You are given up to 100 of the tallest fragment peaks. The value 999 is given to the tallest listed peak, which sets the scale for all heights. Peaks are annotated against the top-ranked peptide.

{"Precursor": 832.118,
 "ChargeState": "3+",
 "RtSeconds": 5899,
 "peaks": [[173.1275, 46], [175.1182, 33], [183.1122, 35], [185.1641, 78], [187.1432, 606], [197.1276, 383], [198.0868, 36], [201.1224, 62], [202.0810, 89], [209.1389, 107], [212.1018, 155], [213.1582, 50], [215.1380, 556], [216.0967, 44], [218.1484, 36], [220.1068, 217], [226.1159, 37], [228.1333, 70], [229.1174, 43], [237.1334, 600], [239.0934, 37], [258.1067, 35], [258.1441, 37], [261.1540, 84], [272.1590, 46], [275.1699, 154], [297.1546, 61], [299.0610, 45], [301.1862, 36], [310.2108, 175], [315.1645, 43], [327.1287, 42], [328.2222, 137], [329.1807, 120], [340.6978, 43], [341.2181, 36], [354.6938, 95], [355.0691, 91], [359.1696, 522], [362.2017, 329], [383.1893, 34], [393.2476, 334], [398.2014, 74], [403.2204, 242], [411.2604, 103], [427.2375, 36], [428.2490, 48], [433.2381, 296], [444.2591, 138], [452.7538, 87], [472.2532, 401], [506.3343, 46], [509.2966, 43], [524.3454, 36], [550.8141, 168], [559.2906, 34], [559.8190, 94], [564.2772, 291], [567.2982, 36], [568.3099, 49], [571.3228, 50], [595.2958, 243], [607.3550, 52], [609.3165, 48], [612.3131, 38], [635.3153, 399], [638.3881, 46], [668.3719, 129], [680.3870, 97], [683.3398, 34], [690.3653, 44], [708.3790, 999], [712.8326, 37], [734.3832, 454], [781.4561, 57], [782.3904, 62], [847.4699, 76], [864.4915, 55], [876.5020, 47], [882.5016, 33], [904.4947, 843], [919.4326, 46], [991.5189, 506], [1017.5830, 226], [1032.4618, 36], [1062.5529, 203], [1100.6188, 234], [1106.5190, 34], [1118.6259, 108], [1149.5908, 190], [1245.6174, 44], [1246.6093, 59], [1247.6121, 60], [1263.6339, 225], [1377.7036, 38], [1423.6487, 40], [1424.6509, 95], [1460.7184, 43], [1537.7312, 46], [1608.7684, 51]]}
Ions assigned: 218.1484 (y2), 275.1699 (y3), 362.2017 (y4), 433.2381 (y5), 564.2772 (y6), 635.3153 (y7), 734.3832 (y8), 847.4699 (y9), 991.5189 (y11), 1062.5529 (y12), 1149.5908 (y13), 1263.6339 (y14), 237.1334 (b2), 595.2958 (b5), 708.3790 (b6), 354.6938 (b6 2+), 403.2204 (b7 2+), 904.4947 (b8), 452.7538 (b8 2+), 1017.5830 (b9), 509.2966 (b9 2+), 1118.6259 (b10), 559.8190 (b10 2+), 201.1224 (y2-NH3), 258.1441 (y3-NH3), 1245.6174 (y14-H2O), 1246.6093 (y14-NH3), 690.3653 (b6-H2O), 1100.6188 (b10-H2O), 550.8141 (b10-H2O 2+), 607.3550 (b11-H2O 2+), 209.1389 (a2), 567.2982 (a5), 680.3870 (a6), 876.5020 (a8), 185.1641 (int. VI-CO), 187.1432 (int. IT-CO), 197.1276 (int. PV), 198.0868 (int. ASG-H2O), 202.0810 (int. NS), 212.1018 (int. PN), 213.1582 (int. VI), 215.1380 (int. IT), 216.0967 (int. ASG), 228.1333 (int. LN), 297.1546 (int. LNS-H2O), 310.2108 (int. IPV), 315.1645 (int. LNS), 328.2222 (int. ITL), 329.1807 (int. TLN), 341.2181 (int. GIVA), 359.1696 (int. PNF), 411.2604 (int. PVIT), 472.2532 (int. PNFI), 524.3454 (int. PVITL), 638.3881 (int. PVITLN), 668.3719 (int. PNFIPV), 1247.6121 (y14-NH3 isotope)
Proposed peptide: VHPNFIPVITLNSASGIVAMASGAK (almost certain)
Modifications: none | Elemental formula: C112H184N30O32S | Calculated mass: 2493.3414 Da | Explained intensity: 82% | Bond coverage: 19 of 24 | Precursor neutral mass: 2493.332 Da

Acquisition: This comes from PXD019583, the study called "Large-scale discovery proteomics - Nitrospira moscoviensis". Origin (species): Nitrospira moscoviensis. The sample: run type: fraction series; strain: M-1; genome: NZ_CP011801.1; material: cells; medium: NOB mineral salts medium with nitrite; setting: membrane bioreactor, steady state; extract: soluble protein fraction, high pH reversed-phase fractionated; fraction: high pH fraction 8. Protease: trypsin. MS used: Q Exactive.